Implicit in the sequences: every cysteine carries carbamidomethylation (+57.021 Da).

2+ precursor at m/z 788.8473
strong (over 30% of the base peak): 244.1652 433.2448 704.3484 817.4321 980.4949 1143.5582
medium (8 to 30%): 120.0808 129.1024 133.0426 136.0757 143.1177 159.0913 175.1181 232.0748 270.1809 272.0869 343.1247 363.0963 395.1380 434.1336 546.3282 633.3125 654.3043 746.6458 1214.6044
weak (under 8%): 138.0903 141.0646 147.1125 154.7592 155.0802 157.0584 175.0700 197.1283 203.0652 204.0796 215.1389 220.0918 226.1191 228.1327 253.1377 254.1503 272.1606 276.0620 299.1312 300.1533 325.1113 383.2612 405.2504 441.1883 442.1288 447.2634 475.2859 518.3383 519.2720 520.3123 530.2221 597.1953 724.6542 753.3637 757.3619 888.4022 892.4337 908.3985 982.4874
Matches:
  SDCAYYIANCAIR, probability 0.99
Modified residues: only the fixed ones
Molecular formula: C66H101N19O22S2
Theoretical neutral mass: 1575.6810 Da
Precursor mass error: -0.6 ppm
Share of listed intensity explained: 54%
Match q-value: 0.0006
Precursor neutral mass: 1575.680 Da
Order taken from the database: S1-D2, C10-I12
Peak annotations: y1 175.1181 | y4 519.2720 | y5 633.3125 | y6 704.3484 | y7 817.4321 | y8 980.4949 | y9 1143.5582 | y10 1214.6044 | b2 203.0652 | b3 363.0963 | b4 434.1336 | b5 597.1953 | a2 175.0700 | CA-CO internal 204.0796 | CA internal 232.0748 | DC internal 276.0620 | CAY internal 395.1380 | C(cam) immonium 133.0426 | Y immonium 136.0757

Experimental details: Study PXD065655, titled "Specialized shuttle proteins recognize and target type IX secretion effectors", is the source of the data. Source species: Flavobacterium johnsoniae. Sample details: strain: CJ1827 (streptomycin-resistant derivative of ATCC 17061); material: cell lysate; medium: Casitone Yeast Extract (CYE); extract: anti-GFP co-immunoprecipitation after DSSO cross-linking. Protease for the digest: trypsin. Tandem mass spectra were obtained on Q Exactive Plus. Fragment peaks have been charge-reduced to 1+ wherever their charge could be determined.